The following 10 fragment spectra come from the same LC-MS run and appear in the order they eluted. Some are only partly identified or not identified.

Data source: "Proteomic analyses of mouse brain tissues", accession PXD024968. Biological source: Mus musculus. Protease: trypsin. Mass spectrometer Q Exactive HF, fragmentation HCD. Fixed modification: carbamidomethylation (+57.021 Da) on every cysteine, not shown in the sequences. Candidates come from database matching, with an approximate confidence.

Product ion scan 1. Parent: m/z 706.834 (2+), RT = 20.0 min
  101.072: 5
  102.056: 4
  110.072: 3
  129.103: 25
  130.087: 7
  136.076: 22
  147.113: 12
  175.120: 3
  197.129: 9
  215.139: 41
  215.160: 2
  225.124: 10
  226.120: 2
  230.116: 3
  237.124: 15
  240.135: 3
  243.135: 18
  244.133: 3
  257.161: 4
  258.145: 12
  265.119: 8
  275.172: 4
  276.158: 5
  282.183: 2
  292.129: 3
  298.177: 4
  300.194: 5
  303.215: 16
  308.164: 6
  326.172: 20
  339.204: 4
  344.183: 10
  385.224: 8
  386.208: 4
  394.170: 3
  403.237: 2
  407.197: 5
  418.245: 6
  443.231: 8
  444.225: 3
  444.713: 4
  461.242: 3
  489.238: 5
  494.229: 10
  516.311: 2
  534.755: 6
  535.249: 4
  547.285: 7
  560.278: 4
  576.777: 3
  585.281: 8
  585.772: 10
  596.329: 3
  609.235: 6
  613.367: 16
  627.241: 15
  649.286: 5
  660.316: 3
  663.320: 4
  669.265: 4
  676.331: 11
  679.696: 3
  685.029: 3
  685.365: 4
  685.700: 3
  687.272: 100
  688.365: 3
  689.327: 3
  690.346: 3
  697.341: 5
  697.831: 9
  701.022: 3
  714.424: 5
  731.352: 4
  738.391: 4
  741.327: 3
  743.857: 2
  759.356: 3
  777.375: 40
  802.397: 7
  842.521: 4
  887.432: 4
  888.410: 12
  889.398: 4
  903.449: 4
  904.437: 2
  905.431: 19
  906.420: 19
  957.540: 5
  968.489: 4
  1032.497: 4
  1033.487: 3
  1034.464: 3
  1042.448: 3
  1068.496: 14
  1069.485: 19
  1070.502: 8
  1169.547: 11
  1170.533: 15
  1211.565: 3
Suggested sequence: ELTYQ(deam)TEEDRK (confidence 0.50); or ELTYQTEEDRK with an M+1 precursor (confidence 0.45)
Deamidation and a 13C precursor both add about 1 Da.
Fragment matches for the leading candidate:
a2: 215.139
y6: 777.375
y1-H2O: 129.103
immonium Y: 136.076
b3-H2O: 326.172
y7: 906.420
y8: 1069.485
b2: 243.135
y2: 303.215
y9: 1170.533
y7-H2O: 888.410
y1: 147.113
y5: 676.331
b3: 344.183
b2-H2O: 225.124
y9^2+: 585.772
precursor-H2O^2+: 697.831
y1-NH3: 130.087
y4: 547.285
y3: 418.245
b4-H2O: 489.238
y8^2+: 535.249
a1: 102.056
y7-H2O^2+: 444.713
y7-NH3: 889.398

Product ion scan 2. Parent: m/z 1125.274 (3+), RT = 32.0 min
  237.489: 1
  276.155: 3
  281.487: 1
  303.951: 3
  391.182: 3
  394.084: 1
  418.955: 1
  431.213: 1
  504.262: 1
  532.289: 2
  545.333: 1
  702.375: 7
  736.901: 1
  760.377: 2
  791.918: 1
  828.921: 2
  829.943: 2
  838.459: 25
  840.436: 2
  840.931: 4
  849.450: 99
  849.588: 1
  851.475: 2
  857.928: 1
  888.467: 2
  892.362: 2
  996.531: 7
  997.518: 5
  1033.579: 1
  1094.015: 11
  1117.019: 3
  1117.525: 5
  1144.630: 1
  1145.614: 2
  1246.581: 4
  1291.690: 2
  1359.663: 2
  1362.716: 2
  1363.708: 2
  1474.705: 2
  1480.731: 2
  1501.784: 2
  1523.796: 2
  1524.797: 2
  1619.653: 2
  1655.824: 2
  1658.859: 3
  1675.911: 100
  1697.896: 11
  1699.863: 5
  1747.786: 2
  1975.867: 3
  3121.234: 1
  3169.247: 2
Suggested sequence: no peptide assigned

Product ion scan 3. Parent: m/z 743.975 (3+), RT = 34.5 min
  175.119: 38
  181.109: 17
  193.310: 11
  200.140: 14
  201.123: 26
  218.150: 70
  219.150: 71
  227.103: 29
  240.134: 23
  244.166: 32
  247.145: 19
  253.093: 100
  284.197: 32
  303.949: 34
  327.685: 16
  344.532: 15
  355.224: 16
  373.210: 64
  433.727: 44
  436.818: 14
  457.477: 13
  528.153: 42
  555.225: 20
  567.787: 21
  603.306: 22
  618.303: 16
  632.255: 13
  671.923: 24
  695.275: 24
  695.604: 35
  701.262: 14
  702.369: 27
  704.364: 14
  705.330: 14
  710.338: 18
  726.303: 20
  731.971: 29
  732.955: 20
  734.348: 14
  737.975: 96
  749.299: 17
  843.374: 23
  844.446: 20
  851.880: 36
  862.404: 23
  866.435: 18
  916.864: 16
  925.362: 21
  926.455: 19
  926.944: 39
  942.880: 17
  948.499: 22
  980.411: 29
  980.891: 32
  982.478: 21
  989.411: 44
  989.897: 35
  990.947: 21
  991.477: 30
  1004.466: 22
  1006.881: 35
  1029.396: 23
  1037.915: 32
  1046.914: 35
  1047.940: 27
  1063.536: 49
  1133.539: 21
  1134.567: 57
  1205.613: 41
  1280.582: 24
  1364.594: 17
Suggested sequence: HDCDLLREQYEEEQEAK and a potassium ion in place of a proton (+37.956 Da), position not fixed by the fragments (confidence 0.40); or anything else (confidence 0.60)
Fragment matches:
b2: 253.093
precursor-H2O^3+: 737.975
y2: 218.150
y15^2+: 989.411
b4: 528.153
y13^2+: 851.880
y16^2+: 1046.914
b15^2+: 1006.881
y15-NH3^2+: 980.891
y16-H2O^2+: 1037.915
y15-H2O^2+: 980.411
y2-NH3: 201.123
y13-NH3^2+: 843.374
b11^2+: 749.299
y2-H2O: 200.140

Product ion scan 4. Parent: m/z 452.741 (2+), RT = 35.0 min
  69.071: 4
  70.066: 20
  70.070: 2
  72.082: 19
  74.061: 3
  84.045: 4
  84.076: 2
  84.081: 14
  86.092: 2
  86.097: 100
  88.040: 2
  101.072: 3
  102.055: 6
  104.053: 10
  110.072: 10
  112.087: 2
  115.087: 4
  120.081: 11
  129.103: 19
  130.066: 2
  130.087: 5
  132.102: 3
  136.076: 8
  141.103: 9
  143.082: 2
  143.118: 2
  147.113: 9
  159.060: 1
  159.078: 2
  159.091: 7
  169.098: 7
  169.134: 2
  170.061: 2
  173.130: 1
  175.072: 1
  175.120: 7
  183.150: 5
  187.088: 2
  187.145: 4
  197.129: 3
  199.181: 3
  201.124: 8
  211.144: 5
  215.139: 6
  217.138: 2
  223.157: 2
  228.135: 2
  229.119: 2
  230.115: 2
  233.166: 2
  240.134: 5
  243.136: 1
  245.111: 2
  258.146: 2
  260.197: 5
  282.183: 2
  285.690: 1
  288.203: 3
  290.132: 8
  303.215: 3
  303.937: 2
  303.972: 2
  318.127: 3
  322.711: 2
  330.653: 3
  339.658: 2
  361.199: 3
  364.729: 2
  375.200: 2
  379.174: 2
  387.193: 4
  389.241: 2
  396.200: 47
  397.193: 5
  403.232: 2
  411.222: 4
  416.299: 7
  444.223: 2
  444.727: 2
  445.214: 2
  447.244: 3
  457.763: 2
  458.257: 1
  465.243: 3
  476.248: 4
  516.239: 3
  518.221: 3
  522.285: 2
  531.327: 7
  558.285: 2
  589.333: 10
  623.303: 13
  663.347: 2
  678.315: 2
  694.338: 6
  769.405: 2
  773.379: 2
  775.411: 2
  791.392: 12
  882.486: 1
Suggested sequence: LPAPDEKI plus a sodium ion in place of a proton (+21.982 Da), site not determined (confidence 0.90)
Fragment matches:
immonium L/I: 86.097
y7^2+: 396.200
immonium P: 70.066
immonium K-NH3: 84.081
y5: 623.303
y7: 791.392
internal-PA-CO: 141.103
internal-PA: 169.098
y6: 694.338
immonium E: 102.055
a2: 183.150
b2: 211.144
y2: 260.197
internal-EK-H2O: 240.134
immonium E-H2O: 84.045
b7^2+: 387.193
y1: 132.102
b5: 516.239
y3: 389.241
b3: 282.183
internal-EK: 258.146
b7: 773.379
precursor-NH3^2+ iso1: 444.727
precursor-NH3^2+: 444.223

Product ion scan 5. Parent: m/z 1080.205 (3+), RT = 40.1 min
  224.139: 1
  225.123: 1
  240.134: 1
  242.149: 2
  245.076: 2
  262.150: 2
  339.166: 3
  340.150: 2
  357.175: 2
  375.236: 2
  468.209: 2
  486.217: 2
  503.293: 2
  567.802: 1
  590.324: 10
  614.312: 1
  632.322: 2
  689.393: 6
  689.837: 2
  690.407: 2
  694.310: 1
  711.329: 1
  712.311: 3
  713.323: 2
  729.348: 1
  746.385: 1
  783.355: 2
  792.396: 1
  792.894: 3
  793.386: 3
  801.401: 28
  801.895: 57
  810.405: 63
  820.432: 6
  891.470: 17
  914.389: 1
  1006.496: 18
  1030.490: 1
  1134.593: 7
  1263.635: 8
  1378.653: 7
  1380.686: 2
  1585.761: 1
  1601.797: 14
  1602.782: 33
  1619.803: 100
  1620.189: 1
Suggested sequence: no peptide assigned

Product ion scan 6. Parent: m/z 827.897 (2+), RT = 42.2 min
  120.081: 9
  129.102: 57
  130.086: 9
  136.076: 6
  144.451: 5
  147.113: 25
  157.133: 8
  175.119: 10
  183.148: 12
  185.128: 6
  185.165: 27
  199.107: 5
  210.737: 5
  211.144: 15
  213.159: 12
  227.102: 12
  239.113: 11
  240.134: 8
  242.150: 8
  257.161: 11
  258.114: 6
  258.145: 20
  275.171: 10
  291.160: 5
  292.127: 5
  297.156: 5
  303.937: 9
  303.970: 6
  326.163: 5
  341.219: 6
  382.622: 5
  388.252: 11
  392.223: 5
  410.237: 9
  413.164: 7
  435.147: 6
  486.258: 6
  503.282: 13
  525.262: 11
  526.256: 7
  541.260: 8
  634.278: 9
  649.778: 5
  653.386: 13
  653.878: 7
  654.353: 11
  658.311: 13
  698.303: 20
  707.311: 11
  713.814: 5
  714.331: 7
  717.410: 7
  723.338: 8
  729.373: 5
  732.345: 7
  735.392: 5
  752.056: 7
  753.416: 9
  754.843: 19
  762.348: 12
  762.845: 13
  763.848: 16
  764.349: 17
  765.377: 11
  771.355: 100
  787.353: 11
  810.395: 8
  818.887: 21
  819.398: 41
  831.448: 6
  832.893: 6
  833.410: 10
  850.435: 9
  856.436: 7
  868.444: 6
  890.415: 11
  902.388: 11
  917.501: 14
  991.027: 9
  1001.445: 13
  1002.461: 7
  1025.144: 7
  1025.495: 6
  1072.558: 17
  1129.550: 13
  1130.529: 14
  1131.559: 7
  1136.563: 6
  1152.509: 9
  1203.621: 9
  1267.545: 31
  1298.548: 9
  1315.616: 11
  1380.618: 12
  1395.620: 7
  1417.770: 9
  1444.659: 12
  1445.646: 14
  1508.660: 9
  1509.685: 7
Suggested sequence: IPEGEKVDFDDIQK and a sodium ion in place of a proton (+21.982 Da), position not fixed by the fragments (confidence 0.90)
Fragment matches:
y13^2+: 771.355
y1-H2O: 129.102
precursor-NH3^2+: 819.398
b11: 1267.545
y1: 147.113
precursor-H2O^2+: 818.887
y2-NH3: 258.145
b13^2+: 754.843
b2: 211.144
y13-NH3^2+: 762.845
y9: 1129.550
y8: 1001.445
y4: 503.282
y11^2+: 658.311
y13-H2O^2+: 762.348
y12: 1444.659
internal-PE: 227.102
b12: 1380.618
a2: 183.148
y7: 902.388
y3: 388.252
b6: 654.353
y11: 1315.616
y6: 765.377
b8: 890.415
y2-H2O: 257.161
y2: 275.171
immonium F: 120.081
b7: 753.416
b11^2+: 634.278
y1-NH3: 130.086
b10: 1152.509
internal-PEGEK: 541.260
internal-IQ: 242.150
b5: 526.256
internal-PEGE: 413.164
y4-NH3: 486.258
b7-H2O: 735.392
internal-PE-CO: 199.107

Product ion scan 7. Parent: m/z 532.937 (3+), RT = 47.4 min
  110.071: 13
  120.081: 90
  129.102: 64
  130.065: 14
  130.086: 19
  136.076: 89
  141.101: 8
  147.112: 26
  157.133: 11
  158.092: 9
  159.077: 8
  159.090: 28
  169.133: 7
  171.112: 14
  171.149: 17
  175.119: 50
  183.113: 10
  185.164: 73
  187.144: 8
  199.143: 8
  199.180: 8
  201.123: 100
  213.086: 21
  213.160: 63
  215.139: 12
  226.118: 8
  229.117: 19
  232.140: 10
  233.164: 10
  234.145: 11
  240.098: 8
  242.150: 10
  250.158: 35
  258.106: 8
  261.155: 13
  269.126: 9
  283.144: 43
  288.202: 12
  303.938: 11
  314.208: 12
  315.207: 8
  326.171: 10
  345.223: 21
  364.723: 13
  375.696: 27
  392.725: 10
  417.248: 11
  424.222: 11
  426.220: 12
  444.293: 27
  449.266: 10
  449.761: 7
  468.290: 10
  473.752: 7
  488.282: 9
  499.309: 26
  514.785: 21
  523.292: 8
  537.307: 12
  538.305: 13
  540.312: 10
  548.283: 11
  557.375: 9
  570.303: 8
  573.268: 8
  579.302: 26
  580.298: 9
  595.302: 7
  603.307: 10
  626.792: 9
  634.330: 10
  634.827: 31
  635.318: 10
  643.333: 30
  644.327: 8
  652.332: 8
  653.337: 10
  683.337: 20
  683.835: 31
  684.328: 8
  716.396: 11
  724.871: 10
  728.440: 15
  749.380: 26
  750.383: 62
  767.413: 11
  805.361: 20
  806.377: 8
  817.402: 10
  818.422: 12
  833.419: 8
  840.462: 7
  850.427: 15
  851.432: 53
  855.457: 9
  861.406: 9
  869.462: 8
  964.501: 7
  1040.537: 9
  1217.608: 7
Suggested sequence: FYQEMLAVDAPRR with an M+1 precursor (confidence 0.99)
Bonds covered: 8 of 12
Fragment matches:
immonium F: 120.081
immonium Y: 136.076
y1: 175.119
a2: 283.144
y4^2+: 250.158
y11-NH3^2+: 634.827
y11^2+: 643.333
y10^2+: 579.302
y4: 499.309
y9^2+: 514.785
y7-NH3: 767.413
y7^2+: 392.725
y12^2+: 724.871
y8^2+: 449.266
y11-H2O^2+: 634.330
y1-NH3: 158.092
y10-H2O^2+: 570.303

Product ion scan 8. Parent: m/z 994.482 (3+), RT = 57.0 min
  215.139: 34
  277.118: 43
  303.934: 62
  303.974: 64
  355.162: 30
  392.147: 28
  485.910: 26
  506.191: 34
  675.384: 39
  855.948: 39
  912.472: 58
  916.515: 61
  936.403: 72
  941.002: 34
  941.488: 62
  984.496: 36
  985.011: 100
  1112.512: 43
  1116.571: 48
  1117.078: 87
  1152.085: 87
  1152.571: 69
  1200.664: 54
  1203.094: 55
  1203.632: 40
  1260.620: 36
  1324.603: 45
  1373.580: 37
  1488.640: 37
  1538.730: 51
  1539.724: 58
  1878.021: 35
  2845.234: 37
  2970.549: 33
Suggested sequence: ANFEDTATYSAVATNSHGQVSTNAAVVVR with an M+1 precursor (confidence 0.30); or AN(deam)FEDTATYSAVATNSHGQVSTNAAVVVR (confidence 0.20); or anything else (confidence 0.50)
Fragment matches for the leading candidate:
y22^2+ iso1: 1117.078
y23^2+: 1152.085
y9: 916.515
y12: 1200.664
y22^2+: 1116.571
y17^2+: 855.948
y19^2+: 941.002

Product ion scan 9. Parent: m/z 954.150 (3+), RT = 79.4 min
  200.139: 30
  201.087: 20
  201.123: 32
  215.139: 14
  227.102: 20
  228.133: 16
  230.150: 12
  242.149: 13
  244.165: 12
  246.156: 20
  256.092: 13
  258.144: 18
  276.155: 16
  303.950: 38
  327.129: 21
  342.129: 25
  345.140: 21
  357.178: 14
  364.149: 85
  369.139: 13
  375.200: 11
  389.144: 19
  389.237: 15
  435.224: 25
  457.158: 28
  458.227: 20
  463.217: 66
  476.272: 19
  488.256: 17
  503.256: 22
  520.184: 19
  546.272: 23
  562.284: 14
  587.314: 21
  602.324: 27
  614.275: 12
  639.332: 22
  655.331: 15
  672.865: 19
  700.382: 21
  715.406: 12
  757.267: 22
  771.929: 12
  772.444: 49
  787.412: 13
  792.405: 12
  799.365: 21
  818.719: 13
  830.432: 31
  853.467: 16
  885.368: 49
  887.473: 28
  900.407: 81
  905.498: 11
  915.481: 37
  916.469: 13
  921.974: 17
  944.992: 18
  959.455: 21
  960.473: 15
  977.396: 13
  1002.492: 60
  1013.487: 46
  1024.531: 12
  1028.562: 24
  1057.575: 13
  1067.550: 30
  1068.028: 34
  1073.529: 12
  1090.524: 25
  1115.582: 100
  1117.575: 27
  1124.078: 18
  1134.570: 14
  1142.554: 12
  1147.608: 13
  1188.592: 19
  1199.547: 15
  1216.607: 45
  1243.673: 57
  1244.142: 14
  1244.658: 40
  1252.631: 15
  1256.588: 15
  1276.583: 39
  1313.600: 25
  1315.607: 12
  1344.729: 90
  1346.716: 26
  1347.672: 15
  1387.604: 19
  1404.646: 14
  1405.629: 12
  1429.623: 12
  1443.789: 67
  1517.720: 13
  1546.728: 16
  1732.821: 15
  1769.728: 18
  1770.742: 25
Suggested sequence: NLQ(deam)QEISDLTEQIAEGGKHIHELEK (confidence 0.80); or N(deam)LQQEISDLTEQIAEGGKHIHELEK (confidence 0.05); or anything else (confidence 0.15)
Same sequence; the site is what is uncertain.
Fragment matches for the leading candidate:
y20-NH3^2+: 1115.582
y19^2+: 1067.550
a2: 200.139
y7-H2O: 887.473
y21^2+: 1188.592
y2-H2O: 258.144
y20^2+: 1124.078
b2: 228.133
y2: 276.155
y22^2+: 1252.631
y5: 655.331
y3: 389.237
y22-NH3^2+: 1244.142
b3: 357.178
y10: 1147.608
b5: 614.275
y7: 905.498

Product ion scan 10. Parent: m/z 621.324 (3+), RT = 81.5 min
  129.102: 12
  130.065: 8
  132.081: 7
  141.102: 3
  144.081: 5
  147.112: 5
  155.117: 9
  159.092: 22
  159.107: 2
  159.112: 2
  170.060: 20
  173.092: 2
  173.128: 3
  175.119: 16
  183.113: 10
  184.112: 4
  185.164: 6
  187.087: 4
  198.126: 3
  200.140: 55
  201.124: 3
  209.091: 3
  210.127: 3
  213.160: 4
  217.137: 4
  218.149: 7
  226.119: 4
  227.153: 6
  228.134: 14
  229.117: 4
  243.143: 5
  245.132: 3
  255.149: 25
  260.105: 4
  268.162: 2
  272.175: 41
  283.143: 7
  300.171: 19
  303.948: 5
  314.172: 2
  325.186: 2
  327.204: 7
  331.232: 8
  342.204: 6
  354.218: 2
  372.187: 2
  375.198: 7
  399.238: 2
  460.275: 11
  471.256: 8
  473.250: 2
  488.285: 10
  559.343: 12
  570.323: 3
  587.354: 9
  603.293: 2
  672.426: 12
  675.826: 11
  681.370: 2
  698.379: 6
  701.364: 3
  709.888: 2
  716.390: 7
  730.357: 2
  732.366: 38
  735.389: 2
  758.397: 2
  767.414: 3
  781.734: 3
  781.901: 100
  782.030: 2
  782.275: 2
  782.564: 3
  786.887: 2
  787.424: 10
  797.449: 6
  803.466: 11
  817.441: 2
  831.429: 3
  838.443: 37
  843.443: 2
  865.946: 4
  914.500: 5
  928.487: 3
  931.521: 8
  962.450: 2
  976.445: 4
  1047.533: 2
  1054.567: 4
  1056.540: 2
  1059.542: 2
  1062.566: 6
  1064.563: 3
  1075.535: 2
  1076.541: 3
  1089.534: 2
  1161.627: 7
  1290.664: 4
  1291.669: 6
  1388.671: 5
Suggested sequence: none found